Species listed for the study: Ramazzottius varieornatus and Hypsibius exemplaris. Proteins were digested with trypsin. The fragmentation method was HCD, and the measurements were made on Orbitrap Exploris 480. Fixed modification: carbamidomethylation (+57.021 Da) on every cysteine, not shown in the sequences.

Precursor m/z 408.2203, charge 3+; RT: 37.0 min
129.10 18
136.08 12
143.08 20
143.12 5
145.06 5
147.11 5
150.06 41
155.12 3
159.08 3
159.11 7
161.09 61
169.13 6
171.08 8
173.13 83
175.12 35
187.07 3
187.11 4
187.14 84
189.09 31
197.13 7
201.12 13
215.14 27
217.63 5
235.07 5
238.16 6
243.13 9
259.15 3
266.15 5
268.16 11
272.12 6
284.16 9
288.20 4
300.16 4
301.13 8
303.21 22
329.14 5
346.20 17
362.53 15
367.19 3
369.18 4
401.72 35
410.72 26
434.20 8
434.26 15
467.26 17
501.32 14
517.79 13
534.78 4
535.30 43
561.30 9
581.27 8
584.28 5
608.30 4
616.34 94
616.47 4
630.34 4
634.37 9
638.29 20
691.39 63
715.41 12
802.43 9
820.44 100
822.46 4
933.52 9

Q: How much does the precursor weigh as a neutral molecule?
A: First m/z − 1.00728, then × 3: 1221.639 Da.

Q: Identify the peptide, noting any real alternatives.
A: TSTIEGVTMKR
Reliability: 0.99

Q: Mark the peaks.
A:
- 159.08: int(EG-CO)
- 161.09: a2
- 171.08: b2-H2O
- 173.13: int(VT-CO)
- 175.12: y1
- 187.07: int(EG)
- 187.14: int(TI-CO)
- 189.09: b2
- 197.13: int(TI-H2O)
- 201.12: int(VT)
- 215.14: int(TI)
- 217.63: y3++
- 243.13: int(IE)
- 259.15: y4-H2O++
- 268.16: y4++
- 272.12: b3-H2O
- 300.16: int(IEG)
- 303.21: y2
- 346.20: y6++
- 401.72: y7-H2O++
- 410.72: y7++
- 467.26: y8++
- 517.79: y9++
- 535.30: y4
- 561.30: y10++
- 634.37: y5
- 691.39: y6
- 802.43: y7-H2O
- 820.44: y7
- 933.52: y8

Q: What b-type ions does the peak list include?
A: b2.

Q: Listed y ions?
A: y1, y2, y3, y4, y5, y6, y7, y8, y9 and y10.